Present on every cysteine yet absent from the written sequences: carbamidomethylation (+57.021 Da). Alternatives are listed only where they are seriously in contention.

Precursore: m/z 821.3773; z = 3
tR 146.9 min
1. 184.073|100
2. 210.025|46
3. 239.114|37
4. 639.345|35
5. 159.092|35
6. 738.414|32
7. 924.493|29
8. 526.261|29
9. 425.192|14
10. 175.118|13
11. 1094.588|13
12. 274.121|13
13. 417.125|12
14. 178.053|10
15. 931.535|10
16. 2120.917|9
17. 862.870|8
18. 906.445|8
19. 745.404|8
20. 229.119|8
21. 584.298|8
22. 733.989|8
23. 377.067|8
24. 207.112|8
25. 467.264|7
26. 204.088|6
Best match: DWTDTDFAADETGLWVIYSTR
Confidence: fairly high
Mods: none
Chemical formula: C111H156N26O38
Intensity explained: 39%
Cleavages seen: 6 of 20
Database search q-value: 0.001
Protein: Olfactomedin-4 (si:ch211-194m7.8, A0A1S3KM81)
Protein positions: 331-351
Measured neutral mass: 2461.110 Da
Fragment assignments: 159.092 (immonium W); 175.118 (y1); 274.121 (a2); 526.261 (y4); 639.345 (y5); 738.414 (y6); 924.493 (y7); 1094.588 (y9)

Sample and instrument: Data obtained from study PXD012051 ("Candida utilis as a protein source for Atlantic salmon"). Taxon: Salmo salar. Recorded for this sample: material: blood plasma. The proteins had been digested by trypsin. Data were collected on Q Exactive.